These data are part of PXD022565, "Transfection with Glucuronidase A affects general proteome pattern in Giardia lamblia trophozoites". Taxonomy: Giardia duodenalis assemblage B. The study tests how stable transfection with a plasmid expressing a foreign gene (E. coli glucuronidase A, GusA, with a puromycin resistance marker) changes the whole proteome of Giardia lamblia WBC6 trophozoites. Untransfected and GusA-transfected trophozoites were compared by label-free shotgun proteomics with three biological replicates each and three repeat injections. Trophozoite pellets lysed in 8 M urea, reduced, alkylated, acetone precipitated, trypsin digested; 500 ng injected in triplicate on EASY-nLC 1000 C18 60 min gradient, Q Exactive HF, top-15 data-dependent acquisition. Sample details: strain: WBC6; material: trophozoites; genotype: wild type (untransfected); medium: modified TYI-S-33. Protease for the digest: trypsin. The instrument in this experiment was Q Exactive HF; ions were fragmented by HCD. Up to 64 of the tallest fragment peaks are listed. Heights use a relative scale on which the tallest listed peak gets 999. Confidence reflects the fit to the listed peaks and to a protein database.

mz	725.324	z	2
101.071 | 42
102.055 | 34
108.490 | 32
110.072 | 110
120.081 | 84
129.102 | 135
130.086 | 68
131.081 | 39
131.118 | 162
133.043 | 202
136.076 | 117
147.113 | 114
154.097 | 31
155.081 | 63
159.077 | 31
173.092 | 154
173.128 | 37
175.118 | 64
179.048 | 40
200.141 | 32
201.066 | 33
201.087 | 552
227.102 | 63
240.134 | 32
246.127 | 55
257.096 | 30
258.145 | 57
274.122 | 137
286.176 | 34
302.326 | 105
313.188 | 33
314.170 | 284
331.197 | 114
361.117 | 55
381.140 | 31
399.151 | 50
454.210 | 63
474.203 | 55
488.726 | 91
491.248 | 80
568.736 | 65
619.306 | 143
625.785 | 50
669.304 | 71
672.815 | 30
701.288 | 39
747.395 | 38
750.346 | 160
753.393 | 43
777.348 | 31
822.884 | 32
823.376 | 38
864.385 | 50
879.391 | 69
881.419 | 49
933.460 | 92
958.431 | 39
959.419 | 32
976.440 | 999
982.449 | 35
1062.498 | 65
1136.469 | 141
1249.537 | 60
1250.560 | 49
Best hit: AELC(+57.02)PEMGASQEK
Match confidence: almost certain
Chemical formula: C58H96N16O23S2 | Theoretical neutral mass: 1448.6276 Da | Intensity explained: 66% | Cleavages seen: 8 of 12
Annotated peaks:
y9 976.440
b2 201.087
b3 314.170
imm C(cam) 133.043
y7 750.346
a2 173.092
y6 619.306
y10 1136.469
internal-LC(+57.02) 274.122
y1-H2O 129.102
y1 147.113
y9++ 488.726
y4 491.248
y8 879.391
y1-NH3 130.086
y10++ 568.736
internal-PE 227.102
y11 1249.537
y2-H2O 258.145
b4 474.203
internal-LC(+57.02)-CO 246.127
imm Q 101.071
internal-AS-CO 131.081
y9-H2O 958.431
imm E 102.055
a3 286.176
y9-NH3 959.419
internal-AS 159.077